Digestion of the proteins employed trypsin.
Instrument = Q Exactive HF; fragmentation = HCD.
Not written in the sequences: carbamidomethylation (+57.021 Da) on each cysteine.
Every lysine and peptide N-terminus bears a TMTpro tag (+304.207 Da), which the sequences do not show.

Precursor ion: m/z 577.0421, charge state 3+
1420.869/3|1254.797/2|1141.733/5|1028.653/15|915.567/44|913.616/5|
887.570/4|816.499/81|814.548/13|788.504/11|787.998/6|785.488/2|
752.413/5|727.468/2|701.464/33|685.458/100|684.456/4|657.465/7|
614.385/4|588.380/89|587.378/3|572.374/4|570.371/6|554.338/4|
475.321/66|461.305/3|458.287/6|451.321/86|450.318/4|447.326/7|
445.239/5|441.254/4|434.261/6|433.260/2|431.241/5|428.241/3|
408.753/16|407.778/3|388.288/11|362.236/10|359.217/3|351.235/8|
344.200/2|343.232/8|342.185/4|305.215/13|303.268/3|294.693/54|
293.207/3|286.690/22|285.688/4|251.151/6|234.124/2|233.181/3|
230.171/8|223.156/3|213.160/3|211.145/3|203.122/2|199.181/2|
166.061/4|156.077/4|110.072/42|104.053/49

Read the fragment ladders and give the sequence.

The neutral mass is 1728.104 Da for the 3+ precursor at m/z 577.0421.

y series, read from the C-terminus, beginning at water plus a proton (19.018):
y1 451.321: +432.303 = K(+304.21)
y2 588.380: +137.059 = H
y3 701.464: +113.084 = L/I
y4 814.548: +113.084 = L/I
y5 913.616: +99.068 = V
y 1254.797: +341.181 = an unresolved gap
Difference between MH+ and the last y ion: 474.31 = a gap that may be A + V, or G + L/I, after taking off the terminal +304.21 (this step gives no order)

b series from the N-terminal end, starting value H+ (1.007):
b1 362.236: +361.229 = G with the terminal +304.21
b2 475.321: +113.085 = L/I
b3 572.374: +97.053 = P
b4 685.458: +113.084 = L/I
b5 816.499: +131.041 = M
b6 915.567: +99.068 = V
b7 1028.653: +113.086 = L/I
b8 1141.733: +113.080 = L/I
Last b ion to whole peptide (MH+, less water): 569.37 = a gap that may be H + K(+304.21) (this step gives no order)

The assignment is GLPLMVIIHK, and calculation gives its mass as 1728.098 Da. The steps do not tell L from I, so the letters chosen there are not shown by the ladders.

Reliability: 0.99
Annotation: 451.321 y1, 588.380 y2, 294.693 y2²⁺, 701.464 y3, 351.235 y3²⁺, 814.548 y4, 407.778 y4²⁺, 913.616 y5, 1254.797 y8, 362.236 b1, 475.321 b2, 572.374 b3, 685.458 b4, 816.499 b5, 915.567 b6, 1028.653 b7, 1141.733 b8, 570.371 y2-H2O, 447.326 a2, 657.465 a4, 788.504 a5, 887.570 a6, 211.145 int. LP, 213.160 int. VI, 223.156 int. IH-CO, 251.151 int. IH, 342.185 int. PLM, 344.200 int. LMV, 441.254 int. PLMV, 554.338 int. PLMVI, 104.053 imm M, 110.072 imm H, 305.215 tag ion